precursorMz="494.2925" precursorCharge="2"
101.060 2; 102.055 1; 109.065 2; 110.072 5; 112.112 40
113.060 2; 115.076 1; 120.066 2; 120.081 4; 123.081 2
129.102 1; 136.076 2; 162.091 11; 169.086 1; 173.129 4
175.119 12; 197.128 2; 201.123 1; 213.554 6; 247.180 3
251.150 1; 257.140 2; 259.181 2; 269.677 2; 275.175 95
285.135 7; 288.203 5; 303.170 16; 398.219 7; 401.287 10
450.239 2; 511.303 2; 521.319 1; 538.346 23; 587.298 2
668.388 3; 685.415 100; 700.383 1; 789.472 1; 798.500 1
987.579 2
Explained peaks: 175.119 -> y1, 288.203 -> y2, 401.287 -> y3, 538.346 -> y4, 269.677 -> y4++, 685.415 -> y5, 798.500 -> y6, 303.170 -> b2, 450.239 -> b3, 587.298 -> b4, 700.383 -> b5, 521.319 -> y4-NH3, 668.388 -> y5-NH3, 162.091 -> a1, 275.175 -> a2, 987.579 -> precursor, 251.150 -> internal HI, 257.140 -> internal FH-CO, 285.135 -> internal FH, 398.219 -> internal IFH, 511.303 -> internal IFHI, 110.072 -> immonium H, 120.081 -> immonium F, 136.076 -> immonium Y
Best hit: [+26.0157]-YIFHILR
Match probability: 0.85
Other possibilities: none of these [0.15]
Mods: an acetaldehyde adduct on the N-terminus
Precursor error: +0.3 ppm
Cleavages seen: 6 of 6
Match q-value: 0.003
Residues the ladder does not order: none

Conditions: The sample was prepared from Nicotiana benthamiana. Conditions of this sample: material: leaf; extract: streptavidin-enriched biotinylated proteins; treatment: biotin labelling; method: Q Exactive HF, top7; pooled peak list. enzyme=trypsin. The peak lists were processed by MaxQuant, which moves fragments of known charge to their 1+ m/z.